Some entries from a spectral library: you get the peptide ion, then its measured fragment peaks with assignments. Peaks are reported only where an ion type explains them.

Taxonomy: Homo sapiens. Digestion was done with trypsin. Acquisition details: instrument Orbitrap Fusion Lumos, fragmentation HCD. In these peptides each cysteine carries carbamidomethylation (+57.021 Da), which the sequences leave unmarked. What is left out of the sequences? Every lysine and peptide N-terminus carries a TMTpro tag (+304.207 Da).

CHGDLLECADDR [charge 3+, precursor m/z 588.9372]
110.071 9 immonium H
175.119 11 y1
290.146 23 y2
301.656 10 b2^2+
310.115 2 y5-17^2+
330.167 8 b3^2+
387.680 100 b4^2+
405.173 3 y3
437.251 3 a1
444.222 22 b5^2+
465.246 14 b1
476.210 4 y4
500.765 3 b6^2+
565.286 3 b7^2+
602.305 3 b2
636.241 15 y5
747.273 5 y6-18
765.283 26 y6
774.353 8 b4
878.367 19 y7
887.437 3 b5
991.451 10 y8
1106.477 6 y9
1163.498 10 y10
1300.557 2 y11
Match confidence: high

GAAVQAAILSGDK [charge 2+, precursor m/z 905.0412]
305.214 16 intact tag
362.236 15 b1
405.278 6 a2
433.273 30 b2
451.320 66 y1
504.310 61 b3
566.347 11 y2
575.383 13 a4
603.378 66 b4
623.368 38 y3
710.401 63 y4
731.437 51 b5
802.474 53 b6
823.485 67 y5
873.511 100 b7
896.035 9 precursor-18^2+
936.568 31 y6
986.595 83 b8
1007.606 41 y7
1078.642 36 y8
1099.679 41 b9
1186.711 15 b10
1189.677 11 y9-17
1206.701 34 y9
1305.769 18 y10
1358.760 30 b12
1376.799 13 y11
Match confidence: high

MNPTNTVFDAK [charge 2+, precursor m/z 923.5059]
305.214 34 intact tag
408.260 17 a1
436.255 59 b1
451.320 50 y1
522.304 14 a2
522.357 88 y2
550.298 100 b2
637.384 30 y3
748.399 15 b4
784.453 53 y4
862.441 20 b5
883.520 23 y5
914.500 14 precursor-18^2+
914.994 38 precursor-17^2+
963.490 26 b6
984.568 21 y6
1044.549 11 b7-18
1062.557 30 b7
1098.612 24 y7
1209.626 19 b8
1296.711 68 y9
1324.653 52 b9
1395.689 23 b10
1410.753 28 y10
Match confidence: high

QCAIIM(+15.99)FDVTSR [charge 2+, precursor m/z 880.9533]
175.119 4 y1
245.124 2 y2-17
305.214 2 intact tag
346.172 2 y3-17
363.198 2 y3
433.273 9 b1
462.267 18 y4
593.304 3 b2
664.341 8 b3
724.362 2 y6
749.429 3 a4
777.425 11 b4
807.399 4 y7-64
848.954 100 precursor-64^2+
862.514 6 a5
890.509 8 b5
920.483 5 y8-64
973.545 2 b6-64
1033.567 2 y9-64
1104.604 3 y10-64
1235.642 5 b8-64
1264.635 9 y11-64
1299.639 2 b8
Match confidence: high